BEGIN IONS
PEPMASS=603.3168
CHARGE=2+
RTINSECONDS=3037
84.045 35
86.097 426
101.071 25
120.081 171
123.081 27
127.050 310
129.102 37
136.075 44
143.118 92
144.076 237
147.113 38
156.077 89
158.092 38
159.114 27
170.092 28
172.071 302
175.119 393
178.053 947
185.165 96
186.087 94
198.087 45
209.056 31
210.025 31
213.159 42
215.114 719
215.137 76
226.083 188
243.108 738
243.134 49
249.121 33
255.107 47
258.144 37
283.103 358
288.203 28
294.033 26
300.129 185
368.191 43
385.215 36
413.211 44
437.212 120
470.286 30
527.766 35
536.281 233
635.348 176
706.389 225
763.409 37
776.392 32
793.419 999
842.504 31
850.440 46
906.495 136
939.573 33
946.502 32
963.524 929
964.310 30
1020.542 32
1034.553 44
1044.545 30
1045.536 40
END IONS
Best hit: [Carbamidomethyl]-NAGISAVVFDR (likely, 75%)
Precursor neutral mass: 1204.619 Da
Fragment assignments: imm. L/I at 86.10, imm. F at 120.08, a1 at 144.08, y1-NH3 at 158.09, b1 at 172.07, y1 at 175.12, a2 at 215.11, b2-NH3 at 226.08, b2 at 243.11, internal-GIS at 258.14, b3-NH3 at 283.10, b3 at 300.13, a4 at 385.22, b4 at 413.21, y3 at 437.21, y4 at 536.28, y5 at 635.35, y6 at 706.39, y7-NH3 at 776.39, y7 at 793.42, y8 at 906.50, y9-NH3 at 946.50, y9 at 963.52, y10 at 1034.55

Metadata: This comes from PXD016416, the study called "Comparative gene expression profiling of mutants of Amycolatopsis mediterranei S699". Sample: Amycolatopsis mediterranei S699. Protease used: trypsin. Acquisition was done on Q Exactive.